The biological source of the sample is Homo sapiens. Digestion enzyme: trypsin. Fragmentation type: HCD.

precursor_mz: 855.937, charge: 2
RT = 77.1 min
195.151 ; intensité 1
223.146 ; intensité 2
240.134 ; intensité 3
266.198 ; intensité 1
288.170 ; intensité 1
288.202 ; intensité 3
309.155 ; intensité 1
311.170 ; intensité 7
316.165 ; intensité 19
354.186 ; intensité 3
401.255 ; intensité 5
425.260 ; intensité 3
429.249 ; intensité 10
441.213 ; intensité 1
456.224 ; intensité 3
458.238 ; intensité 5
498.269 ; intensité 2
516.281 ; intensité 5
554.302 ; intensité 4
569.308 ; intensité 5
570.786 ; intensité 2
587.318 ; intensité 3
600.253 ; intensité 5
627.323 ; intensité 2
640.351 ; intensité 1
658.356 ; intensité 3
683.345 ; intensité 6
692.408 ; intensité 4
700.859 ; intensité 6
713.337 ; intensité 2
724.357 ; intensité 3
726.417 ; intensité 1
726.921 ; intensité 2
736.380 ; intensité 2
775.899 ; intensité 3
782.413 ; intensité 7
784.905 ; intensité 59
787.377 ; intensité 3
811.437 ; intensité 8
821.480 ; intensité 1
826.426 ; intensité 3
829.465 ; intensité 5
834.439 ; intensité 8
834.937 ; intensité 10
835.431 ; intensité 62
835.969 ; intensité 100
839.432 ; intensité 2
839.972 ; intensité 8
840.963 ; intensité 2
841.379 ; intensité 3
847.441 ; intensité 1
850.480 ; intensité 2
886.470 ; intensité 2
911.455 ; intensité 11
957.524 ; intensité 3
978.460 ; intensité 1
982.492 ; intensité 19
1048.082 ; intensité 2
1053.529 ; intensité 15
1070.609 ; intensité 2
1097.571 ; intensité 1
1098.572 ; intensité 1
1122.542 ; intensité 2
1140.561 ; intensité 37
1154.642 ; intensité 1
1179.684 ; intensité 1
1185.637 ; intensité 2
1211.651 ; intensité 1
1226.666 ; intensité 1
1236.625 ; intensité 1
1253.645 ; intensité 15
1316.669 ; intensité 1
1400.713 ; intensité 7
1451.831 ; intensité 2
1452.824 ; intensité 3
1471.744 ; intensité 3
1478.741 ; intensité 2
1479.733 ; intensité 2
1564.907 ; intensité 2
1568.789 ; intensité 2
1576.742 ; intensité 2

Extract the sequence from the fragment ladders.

Converting the precursor at m/z 855.937 (2+) to neutral mass gives 1709.859 Da.

For the y series, read from the C-terminus and start from water plus a proton (19.018):
y2 288.202: +269.184 = a gap that may be L/I + R (this step gives no order)
y3 425.260: +137.058 = H
y4 554.302: +129.042 = E
y5 683.345: +129.043 = E
y6 782.413: +99.068 = V
y7 911.455: +129.042 = E
y8 982.492: +71.037 = A
y9 1053.529: +71.037 = A
y10 1140.561: +87.032 = S
y11 1253.645: +113.084 = L/I
y12 1400.713: +147.068 = F
y13 1471.744: +71.031 = A
y14 1568.789: +97.045 = P
Spacing between the final y ion and MH+: 142.08 = tentatively A + A

In the b series, reading runs from the N-terminus and begins at a proton (1.007):
b ion 240.134: +239.127 = unidentified residues
b ion 311.170: +71.036 = A
b ion 458.238: +147.068 = F
b ion 658.356: +200.118 = a gap that may be L/I + S, or T + V (this step gives no order)

From these steps alone: (142.08 Da)PAFLSAAEVEEH(269.184 Da). L = Leu or Ile.

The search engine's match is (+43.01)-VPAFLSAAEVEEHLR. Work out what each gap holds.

142.08 = (+43.01)-V (calculated 142.074)
269.184 = LR (calculated 269.185)
The whole peptide comes to 1709.874 Da, against 1709.859 measured.

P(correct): 0.90
Identified fragments:
240.13: b2
288.20: y2
311.17: b3
316.17: int PAF
425.26: y3
429.25: int PAFL
458.24: b4
516.28: int PAFLS
554.30: y4
570.79: y10^2+
587.32: int PAFLSA
627.32: y11^2+
658.36: b6
683.35: y5
700.86: y12^2+
736.38: y13^2+
775.90: y14-18^2+
782.41: y6
784.91: y14^2+
911.46: y7
982.49: y8
1053.53: y9
1122.54: y10-18
1140.56: y10
1236.63: y11-17
1253.65: y11
1400.71: y12
1471.74: y13
1568.79: y14